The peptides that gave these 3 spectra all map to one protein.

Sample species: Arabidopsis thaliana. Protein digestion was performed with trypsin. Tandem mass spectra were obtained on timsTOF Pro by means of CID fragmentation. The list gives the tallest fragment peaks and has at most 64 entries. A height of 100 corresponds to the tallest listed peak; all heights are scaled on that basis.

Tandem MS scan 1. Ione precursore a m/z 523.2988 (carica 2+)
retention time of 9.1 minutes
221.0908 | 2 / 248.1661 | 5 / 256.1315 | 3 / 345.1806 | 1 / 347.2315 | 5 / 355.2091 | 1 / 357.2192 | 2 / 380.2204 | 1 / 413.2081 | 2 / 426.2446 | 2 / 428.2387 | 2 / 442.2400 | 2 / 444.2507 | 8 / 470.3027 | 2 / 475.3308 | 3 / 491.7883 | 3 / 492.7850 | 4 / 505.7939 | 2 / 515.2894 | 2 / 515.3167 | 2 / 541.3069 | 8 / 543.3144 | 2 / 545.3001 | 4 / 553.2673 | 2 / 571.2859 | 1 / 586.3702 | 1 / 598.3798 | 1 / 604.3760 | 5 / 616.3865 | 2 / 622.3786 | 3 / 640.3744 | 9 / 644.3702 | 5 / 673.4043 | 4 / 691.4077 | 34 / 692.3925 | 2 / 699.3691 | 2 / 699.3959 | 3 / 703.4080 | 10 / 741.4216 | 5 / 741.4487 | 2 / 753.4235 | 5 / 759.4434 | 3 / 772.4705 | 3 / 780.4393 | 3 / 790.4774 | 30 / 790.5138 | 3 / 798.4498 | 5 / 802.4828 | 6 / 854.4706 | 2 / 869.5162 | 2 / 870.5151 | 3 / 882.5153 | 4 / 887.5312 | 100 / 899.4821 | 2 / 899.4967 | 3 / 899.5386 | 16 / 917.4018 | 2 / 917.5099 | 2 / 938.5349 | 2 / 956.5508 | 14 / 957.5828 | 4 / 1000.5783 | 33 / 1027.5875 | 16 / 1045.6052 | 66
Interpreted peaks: {"248.1661": "y2", "256.1315": "b2", "345.1806": "SEK internal", "347.2315": "y3", "355.2091": "b3", "357.2192": "EKV internal", "413.2081": "PVSE internal", "442.2400": "b4", "444.2507": "VSEK internal", "475.3308": "y4", "541.3069": "PVSEK internal", "553.2673": "b5-18", "571.2859": "b5", "586.3702": "y5-18", "604.3760": "y5", "640.3744": "PVSEKV internal", "673.4043": "y6-18", "691.4077": "y6", "699.3691": "b6", "772.4705": "y7-18", "780.4393": "b7-18", "790.4774": "y7", "798.4498": "b7", "869.5162": "y8-18", "870.5151": "y8-17", "887.5312": "y8", "899.4821": "b8", "1045.6052": "parent"}
Interpretation: (cam)-TPVSEKVTK [fairly high]

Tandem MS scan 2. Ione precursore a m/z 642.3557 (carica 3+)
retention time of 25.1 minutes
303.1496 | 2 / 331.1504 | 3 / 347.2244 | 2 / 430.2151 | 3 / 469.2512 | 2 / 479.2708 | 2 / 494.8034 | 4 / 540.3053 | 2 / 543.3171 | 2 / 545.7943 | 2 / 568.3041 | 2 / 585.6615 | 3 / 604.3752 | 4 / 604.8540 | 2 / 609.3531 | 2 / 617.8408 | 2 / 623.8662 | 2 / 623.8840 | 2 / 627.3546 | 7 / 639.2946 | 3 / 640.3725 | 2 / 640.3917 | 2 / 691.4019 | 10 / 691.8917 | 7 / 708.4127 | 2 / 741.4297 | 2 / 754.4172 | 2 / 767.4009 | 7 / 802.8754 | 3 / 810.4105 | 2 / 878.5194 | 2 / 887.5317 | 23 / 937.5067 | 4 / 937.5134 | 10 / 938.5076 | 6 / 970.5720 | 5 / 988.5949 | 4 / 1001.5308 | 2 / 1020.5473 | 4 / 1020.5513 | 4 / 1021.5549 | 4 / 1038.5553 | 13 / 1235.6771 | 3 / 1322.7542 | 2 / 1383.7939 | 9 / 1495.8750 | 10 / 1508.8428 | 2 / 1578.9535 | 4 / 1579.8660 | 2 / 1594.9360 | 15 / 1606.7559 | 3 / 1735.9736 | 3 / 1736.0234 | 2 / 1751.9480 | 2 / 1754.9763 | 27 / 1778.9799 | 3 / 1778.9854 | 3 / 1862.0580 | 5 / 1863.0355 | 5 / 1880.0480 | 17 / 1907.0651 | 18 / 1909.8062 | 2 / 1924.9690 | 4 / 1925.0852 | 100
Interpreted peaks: {"303.1496": "a2", "331.1504": "b2", "347.2244": "y3", "430.2151": "b3", "469.2512": "b7(2+)", "479.2708": "VLHE internal", "568.3041": "b9(2+)", "585.6615": "y15(3+)", "604.3752": "y5", "617.8408": "b10(2+)", "640.3725": "PVSEKV internal", "691.4019": "y6", "691.8917": "y12(2+)", "887.5317": "y8", "937.5067": "b7", "970.5720": "y9-18", "988.5949": "y9", "1020.5473": "b8-18", "1021.5549": "b8-18 M+1", "1038.5553": "b8", "1495.8750": "y13", "1594.9360": "y14", "1754.9763": "y15", "1778.9799": "b15", "1925.0852": "parent"}
Interpretation: (cam)-LC(cam)VLHEKTPVSEKVTK [fairly high]

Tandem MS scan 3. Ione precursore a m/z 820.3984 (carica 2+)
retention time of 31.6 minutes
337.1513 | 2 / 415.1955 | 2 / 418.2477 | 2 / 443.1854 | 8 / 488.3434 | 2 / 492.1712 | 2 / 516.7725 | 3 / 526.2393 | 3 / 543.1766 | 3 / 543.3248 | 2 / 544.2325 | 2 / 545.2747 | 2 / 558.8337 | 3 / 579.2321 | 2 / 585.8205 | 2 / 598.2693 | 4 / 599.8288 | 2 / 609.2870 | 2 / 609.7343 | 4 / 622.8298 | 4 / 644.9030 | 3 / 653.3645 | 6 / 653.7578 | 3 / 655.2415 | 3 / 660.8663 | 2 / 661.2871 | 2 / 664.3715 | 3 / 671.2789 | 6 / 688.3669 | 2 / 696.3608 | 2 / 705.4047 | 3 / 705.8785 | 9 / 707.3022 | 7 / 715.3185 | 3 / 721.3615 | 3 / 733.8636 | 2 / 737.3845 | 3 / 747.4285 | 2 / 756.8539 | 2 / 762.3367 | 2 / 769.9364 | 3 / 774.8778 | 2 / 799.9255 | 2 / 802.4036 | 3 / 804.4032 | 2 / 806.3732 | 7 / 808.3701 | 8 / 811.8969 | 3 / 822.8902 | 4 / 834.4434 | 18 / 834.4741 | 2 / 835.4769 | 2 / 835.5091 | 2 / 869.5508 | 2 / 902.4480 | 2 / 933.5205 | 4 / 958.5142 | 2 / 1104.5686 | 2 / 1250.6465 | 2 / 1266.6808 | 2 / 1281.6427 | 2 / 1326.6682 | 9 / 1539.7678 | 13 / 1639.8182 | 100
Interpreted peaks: {"443.1854": "b4", "544.2325": "b5", "609.2870": "y5", "707.3022": "b6", "721.3615": "y12(2+)", "737.3845": "y6", "806.3732": "b7", "811.8969": "parent-17(2+)", "834.4434": "y7", "933.5205": "y8", "1326.6682": "y11"}
Interpretation: TPDETYVPKAFDEK [high]

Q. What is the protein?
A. Albumin (ALB, P02769, Bos taurus).

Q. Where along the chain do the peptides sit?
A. LCVLHEKTPVSEKVTK (483-498), TPVSEKVTK (490-498), TPDETYVPKAFDEK (515-528).

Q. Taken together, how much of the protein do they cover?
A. Residues covered: 30; residues in the protein: 607; coverage: 5%.